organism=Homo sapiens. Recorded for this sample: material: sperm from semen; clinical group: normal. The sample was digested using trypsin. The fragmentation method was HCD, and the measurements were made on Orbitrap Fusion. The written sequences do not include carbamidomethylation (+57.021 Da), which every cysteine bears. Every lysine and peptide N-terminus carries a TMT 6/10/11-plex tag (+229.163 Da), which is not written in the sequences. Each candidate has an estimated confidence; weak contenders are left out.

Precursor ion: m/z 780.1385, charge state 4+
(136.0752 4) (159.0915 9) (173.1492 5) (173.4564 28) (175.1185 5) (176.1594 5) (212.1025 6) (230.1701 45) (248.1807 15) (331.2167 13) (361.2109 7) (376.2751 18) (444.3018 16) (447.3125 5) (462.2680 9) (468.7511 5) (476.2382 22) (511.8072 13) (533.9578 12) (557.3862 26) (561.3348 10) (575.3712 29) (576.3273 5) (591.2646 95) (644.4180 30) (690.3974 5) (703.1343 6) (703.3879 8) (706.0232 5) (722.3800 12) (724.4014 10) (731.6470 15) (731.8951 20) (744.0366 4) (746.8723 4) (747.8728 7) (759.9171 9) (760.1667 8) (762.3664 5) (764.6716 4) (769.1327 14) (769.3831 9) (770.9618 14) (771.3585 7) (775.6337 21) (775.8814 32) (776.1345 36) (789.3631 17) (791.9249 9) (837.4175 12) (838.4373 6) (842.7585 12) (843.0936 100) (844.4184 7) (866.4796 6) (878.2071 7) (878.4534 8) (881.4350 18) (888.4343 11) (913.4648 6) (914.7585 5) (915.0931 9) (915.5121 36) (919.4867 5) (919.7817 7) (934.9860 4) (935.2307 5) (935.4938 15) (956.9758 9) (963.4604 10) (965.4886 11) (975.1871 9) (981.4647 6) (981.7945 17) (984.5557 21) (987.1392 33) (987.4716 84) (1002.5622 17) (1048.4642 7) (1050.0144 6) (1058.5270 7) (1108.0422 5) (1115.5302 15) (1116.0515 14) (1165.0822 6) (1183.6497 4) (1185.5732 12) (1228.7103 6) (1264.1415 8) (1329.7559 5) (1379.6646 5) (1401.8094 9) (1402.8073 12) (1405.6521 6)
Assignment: MDDPTVNWSNERYEECKEK, 0.99
Mods: only the fixed ones
Formula: C125[13C]12H212N31[15N]3O44S2
Theoretical neutral mass: 3116.5152 Da
Error: +3.1 ppm
Protein: Eukaryotic peptide chain release factor GTP-binding subunit ERF3A (GSPT1, P15170)
Residues: 222-240
Stretches of unproven order: P4-T5, S9-E11, Y13-E14, C16-E18
Assignments: 843.0936 (y16^3), 591.2646 (b3), 230.1701 (whole tag), 776.1345 (precursor-17^4 iso1), 775.8814 (precursor-17^4), 476.2382 (b2), 775.6337 (precursor-18^4), 376.2751 (y1), 881.4350 (y17^3), 789.3631 (b5), 511.8072 (y4^2), 533.9578 (y8^3), 722.3800 (y7^2), 965.4886 (y11^2), 888.4343 (b6), 159.0915 (immonium W), 956.9758 (y11-17^2), 791.9249 (y8-17^2), 915.0931 (b18^3 iso1), 1264.1415 (y16^2), 1058.5270 (y12^2), 771.3585 (b5-18), 919.7817 (y18^3), 361.2109 (b1), 1048.4642 (b15^2), 913.4648 (y10-17^2), 1165.0822 (y14^2), 1050.0144 (y12-17^2), 576.3273 (y5^2), 706.0232 (y12^3), 914.7585 (b18^3), 136.0752 (immonium Y), 744.0366 (y13^3)